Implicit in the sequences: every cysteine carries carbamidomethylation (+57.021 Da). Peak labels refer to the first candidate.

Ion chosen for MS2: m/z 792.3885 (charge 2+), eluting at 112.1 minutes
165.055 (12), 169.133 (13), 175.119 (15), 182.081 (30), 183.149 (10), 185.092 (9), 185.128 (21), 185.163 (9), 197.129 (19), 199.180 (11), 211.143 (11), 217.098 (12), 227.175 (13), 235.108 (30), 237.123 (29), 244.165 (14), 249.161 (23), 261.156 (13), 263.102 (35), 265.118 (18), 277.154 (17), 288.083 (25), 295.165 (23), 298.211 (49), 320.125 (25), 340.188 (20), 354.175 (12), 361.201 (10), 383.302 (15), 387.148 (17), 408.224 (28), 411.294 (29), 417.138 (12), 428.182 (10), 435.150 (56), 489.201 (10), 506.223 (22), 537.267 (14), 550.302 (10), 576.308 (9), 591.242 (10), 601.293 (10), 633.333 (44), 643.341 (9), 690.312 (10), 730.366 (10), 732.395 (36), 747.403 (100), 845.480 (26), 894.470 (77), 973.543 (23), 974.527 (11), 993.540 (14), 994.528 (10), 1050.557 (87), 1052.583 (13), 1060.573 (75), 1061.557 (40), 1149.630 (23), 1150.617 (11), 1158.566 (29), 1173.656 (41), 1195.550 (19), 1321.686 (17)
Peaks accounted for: 747.40 y6+, 1050.56 y9+, 894.47 y7+, 435.15 b4+, 263.10 b2+, 235.11 a2+, 408.22 y3+, 288.08 internal DGD, 320.13 b3+, 1149.63 y10+, 340.19 internal PLE, 1321.69 y12+, 387.15 internal DGDV, 993.54 y8+, 537.27 y4+, 261.16 y2+, 417.14 b4-H2O+, 211.14 internal PL, 183.15 internal PL-CO, 591.24 b6+, 690.31 b7+
Proposed sequence: FDGDVGVFPLEFNK
Estimated probability: 99%
Precursor mass error: -2.7 ppm
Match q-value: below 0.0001

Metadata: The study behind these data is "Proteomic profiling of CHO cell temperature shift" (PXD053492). Sample: Cricetulus griseus. Digested with trypsin. Recorded with HCD fragmentation (instrument: Orbitrap Eclipse).